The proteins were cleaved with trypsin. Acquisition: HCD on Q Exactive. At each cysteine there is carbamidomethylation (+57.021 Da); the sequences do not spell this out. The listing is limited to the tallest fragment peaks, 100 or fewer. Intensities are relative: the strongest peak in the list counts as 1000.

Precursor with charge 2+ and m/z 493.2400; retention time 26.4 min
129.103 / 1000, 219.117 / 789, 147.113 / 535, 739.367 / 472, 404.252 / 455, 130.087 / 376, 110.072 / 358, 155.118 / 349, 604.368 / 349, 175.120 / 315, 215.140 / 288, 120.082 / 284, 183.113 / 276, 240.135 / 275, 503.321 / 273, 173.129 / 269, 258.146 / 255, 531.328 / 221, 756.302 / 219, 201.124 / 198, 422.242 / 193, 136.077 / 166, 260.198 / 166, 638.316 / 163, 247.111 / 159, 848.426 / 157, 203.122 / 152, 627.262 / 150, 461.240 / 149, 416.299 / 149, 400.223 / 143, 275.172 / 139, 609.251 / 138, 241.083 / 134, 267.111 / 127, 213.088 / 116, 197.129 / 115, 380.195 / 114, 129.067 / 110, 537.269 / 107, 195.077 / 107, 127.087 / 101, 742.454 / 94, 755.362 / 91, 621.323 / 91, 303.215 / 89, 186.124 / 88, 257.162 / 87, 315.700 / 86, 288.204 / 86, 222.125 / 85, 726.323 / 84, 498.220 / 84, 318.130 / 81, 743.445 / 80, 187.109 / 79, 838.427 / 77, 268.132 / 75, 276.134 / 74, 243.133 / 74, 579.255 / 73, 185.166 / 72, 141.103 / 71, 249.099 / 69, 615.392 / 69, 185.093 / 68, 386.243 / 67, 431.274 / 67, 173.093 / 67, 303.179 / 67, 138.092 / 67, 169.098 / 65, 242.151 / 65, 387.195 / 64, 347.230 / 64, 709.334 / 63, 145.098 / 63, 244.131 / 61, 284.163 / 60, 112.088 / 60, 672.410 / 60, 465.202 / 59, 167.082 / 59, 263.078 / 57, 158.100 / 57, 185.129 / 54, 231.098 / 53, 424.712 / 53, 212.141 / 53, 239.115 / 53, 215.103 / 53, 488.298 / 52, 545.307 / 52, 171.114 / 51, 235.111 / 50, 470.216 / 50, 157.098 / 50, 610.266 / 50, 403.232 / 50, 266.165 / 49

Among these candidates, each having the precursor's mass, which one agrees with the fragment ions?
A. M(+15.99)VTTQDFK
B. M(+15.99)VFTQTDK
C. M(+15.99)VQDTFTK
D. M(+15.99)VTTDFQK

Result: D, M(+15.99)VTTDFQK. The b and y ions that match come to 6 for A, 4 for B, 4 for C and 8 for D.

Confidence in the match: confident
Peak annotations:
- imm F, 120.08
- y1-H2O, 129.10
- y1-NH3, 130.09
- y1, 147.11
- b2-CH4SO, 183.11
- a2, 219.12
- b2, 247.11
- y2-H2O, 257.16
- y2-NH3, 258.15
- y2, 275.17
- b3-CH4SO, 284.16
- int TTD, 318.13
- y3, 422.24
- precursor-CH4SO^2, 461.24
- int TTDF, 465.20
- y4, 537.27
- y5, 638.32
- y6, 739.37
- y7, 838.43